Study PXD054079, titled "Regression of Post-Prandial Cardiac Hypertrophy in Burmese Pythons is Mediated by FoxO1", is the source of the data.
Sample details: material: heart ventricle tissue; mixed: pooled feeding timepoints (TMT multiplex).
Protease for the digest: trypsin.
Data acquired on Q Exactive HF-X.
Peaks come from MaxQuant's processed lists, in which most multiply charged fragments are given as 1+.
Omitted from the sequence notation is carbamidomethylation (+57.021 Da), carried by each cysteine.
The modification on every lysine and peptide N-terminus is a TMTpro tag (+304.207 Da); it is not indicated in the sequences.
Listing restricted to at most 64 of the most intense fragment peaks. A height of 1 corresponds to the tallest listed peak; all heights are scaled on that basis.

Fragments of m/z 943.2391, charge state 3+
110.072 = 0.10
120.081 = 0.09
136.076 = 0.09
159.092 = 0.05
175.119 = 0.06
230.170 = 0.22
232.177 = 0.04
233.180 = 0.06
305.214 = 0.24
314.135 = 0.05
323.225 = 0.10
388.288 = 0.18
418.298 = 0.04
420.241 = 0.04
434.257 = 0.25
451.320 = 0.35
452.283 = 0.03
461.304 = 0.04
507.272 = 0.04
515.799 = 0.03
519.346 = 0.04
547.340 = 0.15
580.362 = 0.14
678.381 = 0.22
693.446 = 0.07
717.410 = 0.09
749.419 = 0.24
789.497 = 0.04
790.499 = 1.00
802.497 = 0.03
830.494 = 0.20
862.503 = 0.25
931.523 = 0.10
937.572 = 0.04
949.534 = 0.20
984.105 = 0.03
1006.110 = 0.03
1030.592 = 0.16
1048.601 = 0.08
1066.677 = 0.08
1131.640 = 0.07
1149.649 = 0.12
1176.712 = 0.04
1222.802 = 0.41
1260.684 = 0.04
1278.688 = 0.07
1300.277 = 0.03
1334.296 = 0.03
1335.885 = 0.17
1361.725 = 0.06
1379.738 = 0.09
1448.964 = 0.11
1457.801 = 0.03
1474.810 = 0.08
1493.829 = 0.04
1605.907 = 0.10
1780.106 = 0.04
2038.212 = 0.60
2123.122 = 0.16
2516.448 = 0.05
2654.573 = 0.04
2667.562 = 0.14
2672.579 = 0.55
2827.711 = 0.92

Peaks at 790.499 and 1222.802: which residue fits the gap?
The separation is 432.303, consistent with lysine (K) with a TMTpro tag at residue mass 432.302.

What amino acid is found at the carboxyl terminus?
Lysine (K)

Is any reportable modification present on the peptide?
Nope.

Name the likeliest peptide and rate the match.
EIMALSVTETLIKPLEK, high

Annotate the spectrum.
| m/z | ion |
|---|---|
| 790.499 | y4 |
| 2827.711 | prec |
| 2038.212 | b13 |
| 1222.802 | y5 |
| 451.320 | y1 |
| 434.257 | b1 |
| 862.503 | b5 |
| 305.214 | intact tag |
| 749.419 | b4 |
| 678.381 | b3 |
| 949.534 | b6 |
| 1335.885 | y6 |
| 1030.592 | b7-H2O |
| 547.340 | b2 |
| 580.362 | y2 |
| 1149.649 | b8 |
| 1448.964 | y7 |
| 1605.907 | b12 |
| 931.523 | b6-H2O |
| 1379.738 | b10 |
| 1474.810 | b11-H2O |
| 1048.601 | b7 |
| 1131.640 | b8-H2O |
| 693.446 | y3 |
| 1278.688 | b9 |
| 1361.725 | b10-H2O |
| 519.346 | a2 |
| 1260.684 | b9-H2O |
| 1780.106 | y10 |
| 937.572 | prec-NH3+++ |

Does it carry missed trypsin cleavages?
Missed sites: 0.

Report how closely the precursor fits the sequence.
Error in ppm: -0.3 (calculated m/z 943.2393).

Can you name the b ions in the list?
b1, b2, b3, b4, b5, b6, b7, b8, b9, b10, b12 and b13.

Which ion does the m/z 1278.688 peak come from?
At m/z 1278.688 the ion is b9, which denotes the first 9 residues (EIMALSVTE), charge 1+.